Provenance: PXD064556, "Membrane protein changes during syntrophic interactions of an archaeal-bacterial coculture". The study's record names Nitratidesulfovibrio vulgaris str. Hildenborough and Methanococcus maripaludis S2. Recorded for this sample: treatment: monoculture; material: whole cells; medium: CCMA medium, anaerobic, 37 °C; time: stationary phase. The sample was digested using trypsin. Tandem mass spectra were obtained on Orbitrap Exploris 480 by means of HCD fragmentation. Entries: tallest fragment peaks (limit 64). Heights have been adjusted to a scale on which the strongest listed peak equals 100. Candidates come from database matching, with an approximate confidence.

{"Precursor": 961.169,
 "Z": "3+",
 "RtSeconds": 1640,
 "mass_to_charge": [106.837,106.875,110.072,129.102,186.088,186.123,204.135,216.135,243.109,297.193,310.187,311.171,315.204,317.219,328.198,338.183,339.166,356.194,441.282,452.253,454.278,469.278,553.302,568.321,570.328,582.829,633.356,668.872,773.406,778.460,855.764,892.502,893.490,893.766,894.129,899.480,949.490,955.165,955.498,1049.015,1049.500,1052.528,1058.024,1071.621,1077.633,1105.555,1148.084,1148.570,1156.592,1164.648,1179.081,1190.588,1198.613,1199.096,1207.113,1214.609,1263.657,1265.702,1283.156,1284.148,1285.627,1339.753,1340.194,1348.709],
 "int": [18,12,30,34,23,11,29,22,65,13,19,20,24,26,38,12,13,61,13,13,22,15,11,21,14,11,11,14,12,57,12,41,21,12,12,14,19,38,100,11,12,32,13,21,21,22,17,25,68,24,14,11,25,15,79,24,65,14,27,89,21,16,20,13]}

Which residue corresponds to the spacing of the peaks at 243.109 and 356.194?
gap=113.085; residue=leucine or isoleucine (L/I); residue mass=113.084

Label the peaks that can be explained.
204.14 → y2
317.22 → y3
454.28 → y4
568.32 → y5
778.46 → y7
892.50 → y8
1164.65 → y11
582.83 → y11++
1265.70 → y12
633.36 → y12++
668.87 → y13++
1156.59 → y21++
1207.11 → y22++
1263.66 → y23++
1348.71 → y25++
899.48 → y25+++
186.09 → b2
243.11 → b3
356.19 → b4
469.28 → b5
570.33 → b6
1052.53 → b20++
1214.61 → b23++
129.10 → y1-H2O
186.12 → y2-H2O
1148.08 → y21-NH3++
1340.19 → y25-NH3++
338.18 → b4-H2O
339.17 → b4-NH3
452.25 → b5-NH3
553.30 → b6-NH3
328.20 → a4
441.28 → a5
955.17 → prec-H2O+++
955.50 → prec-NH3+++
110.07 → imm H

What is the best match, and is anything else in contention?
1) ANGLITPFRPMSMEATSGKNPINHIGK, probability 0.99